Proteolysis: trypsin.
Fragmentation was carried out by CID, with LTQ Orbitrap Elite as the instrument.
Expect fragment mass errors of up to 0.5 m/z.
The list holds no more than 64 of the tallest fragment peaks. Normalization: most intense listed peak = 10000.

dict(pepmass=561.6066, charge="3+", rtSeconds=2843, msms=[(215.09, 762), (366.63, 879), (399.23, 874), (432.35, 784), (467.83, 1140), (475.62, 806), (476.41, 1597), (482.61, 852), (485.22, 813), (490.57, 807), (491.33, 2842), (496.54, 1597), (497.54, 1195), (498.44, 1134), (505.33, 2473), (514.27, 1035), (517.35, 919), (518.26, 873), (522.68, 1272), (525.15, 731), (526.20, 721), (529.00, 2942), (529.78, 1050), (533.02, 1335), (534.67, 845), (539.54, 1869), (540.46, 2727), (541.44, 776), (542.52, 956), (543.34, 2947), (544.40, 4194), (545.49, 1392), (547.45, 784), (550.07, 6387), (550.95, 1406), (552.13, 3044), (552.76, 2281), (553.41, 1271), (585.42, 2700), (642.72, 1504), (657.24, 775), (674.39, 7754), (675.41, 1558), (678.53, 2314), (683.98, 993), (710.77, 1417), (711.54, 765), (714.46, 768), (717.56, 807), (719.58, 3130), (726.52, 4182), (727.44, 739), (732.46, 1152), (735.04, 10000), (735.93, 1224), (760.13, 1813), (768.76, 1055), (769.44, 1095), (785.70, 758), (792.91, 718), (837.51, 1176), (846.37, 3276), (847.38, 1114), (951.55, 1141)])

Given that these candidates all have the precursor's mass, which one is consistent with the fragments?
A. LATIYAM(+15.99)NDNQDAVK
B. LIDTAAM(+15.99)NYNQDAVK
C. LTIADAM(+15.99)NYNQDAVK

Select C (LTIADAM(+15.99)NYNQDAVK).

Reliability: very strong
Interpreted peaks: 432.35 = y4; 674.39 = y6; 837.51 = y7; 951.55 = y8; 476.41 = y8++; 550.07 = y9++; 642.72 = y11++; 678.53 = y12++; 735.04 = y13++; 785.70 = y14++; 215.09 = b2; 399.23 = b4; 514.27 = b5; 732.46 = b7; 366.63 = b7++; 846.37 = b8; 505.33 = b9++; 683.98 = b12++; 719.58 = b13++; 543.34 = y5-NH3; 657.24 = y6-NH3; 714.46 = b7-H2O; 553.41 = b10-H2O++; 585.42 = b6 or y10++; 675.41 = y6 M+1; 847.38 = b8 M+1